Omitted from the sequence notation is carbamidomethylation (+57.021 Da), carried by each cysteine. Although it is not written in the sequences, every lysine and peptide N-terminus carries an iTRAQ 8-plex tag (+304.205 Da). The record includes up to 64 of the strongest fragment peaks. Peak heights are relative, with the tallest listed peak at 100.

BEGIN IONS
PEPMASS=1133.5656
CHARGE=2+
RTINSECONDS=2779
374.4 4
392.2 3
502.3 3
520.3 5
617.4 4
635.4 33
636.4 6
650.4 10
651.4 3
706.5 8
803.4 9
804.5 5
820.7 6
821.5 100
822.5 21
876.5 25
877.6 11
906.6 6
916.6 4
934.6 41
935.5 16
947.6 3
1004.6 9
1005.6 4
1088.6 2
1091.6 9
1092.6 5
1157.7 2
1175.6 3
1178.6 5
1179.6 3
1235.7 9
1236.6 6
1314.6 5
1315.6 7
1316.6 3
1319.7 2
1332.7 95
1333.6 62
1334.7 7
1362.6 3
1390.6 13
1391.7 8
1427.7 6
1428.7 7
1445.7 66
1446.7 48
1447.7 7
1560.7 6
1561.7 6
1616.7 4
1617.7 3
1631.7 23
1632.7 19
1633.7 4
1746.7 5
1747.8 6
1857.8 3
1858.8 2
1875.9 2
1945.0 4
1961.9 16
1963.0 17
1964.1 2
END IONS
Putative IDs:
* SQDADLPGSSGAPENLTFR (firm, 99%)
PTMs: only the fixed ones
Formula: C89[13C]7H152N27[15N]O35
Theoretical neutral mass: 2265.1180 Da
Precursor mass error: -0.6 ppm
Share of listed intensity explained: 89%
Backbone bonds with an ion: 14 of 18
Measured neutral mass: 2265.117 Da
Order not fixed by the main ion series: P13-E14, N15-T17, F18-R19
Assigned peaks: b1 at 392.2, b2-H2O at 502.3, b2 at 520.3, b3-H2O at 617.4, b3 at 635.4, b3 13C at 636.4, y5 at 650.4, y5 13C at 651.4, b4 at 706.5, b5-H2O at 803.4, b5 at 821.5, b5 13C at 822.5, y7 at 876.5, y7 13C at 877.6, a6 at 906.6, b6-H2O at 916.6, b6 at 934.6, b6 13C at 935.5, y8 at 947.6, y9 at 1004.6, y9 13C at 1005.6, b8 at 1088.6, y10 at 1091.6, y10 13C at 1092.6, b9-H2O at 1157.7, b9 at 1175.6, y11 at 1178.6, y11 13C at 1179.6, y12 at 1235.7, y12 13C at 1236.6, y13-H2O at 1314.6, y13-NH3 at 1315.6, y13-NH3 13C at 1316.6, b11 at 1319.7, y13 at 1332.7, y13 13C at 1333.6, b12 at 1390.6, b12 13C at 1391.7, y14-NH3 at 1428.7, y14 at 1445.7, y14 13C at 1446.7, y15 at 1560.7, y15 13C at 1561.7, b14 at 1616.7, b14 13C at 1617.7, y16 at 1631.7, y16 13C at 1632.7, b17 at 1945.0

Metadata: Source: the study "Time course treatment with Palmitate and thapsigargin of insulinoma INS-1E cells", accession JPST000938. The specimen is from Rattus rattus. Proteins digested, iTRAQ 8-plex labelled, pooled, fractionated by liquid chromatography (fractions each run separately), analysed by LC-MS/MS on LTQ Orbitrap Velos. The sample: material: INS-1E insulinoma cells; strain: INS-1E. Cleavage enzyme: trypsin. Instrument = LTQ Orbitrap Velos; fragmentation = CID. Fragment m/z values are accurate only to about 0.5.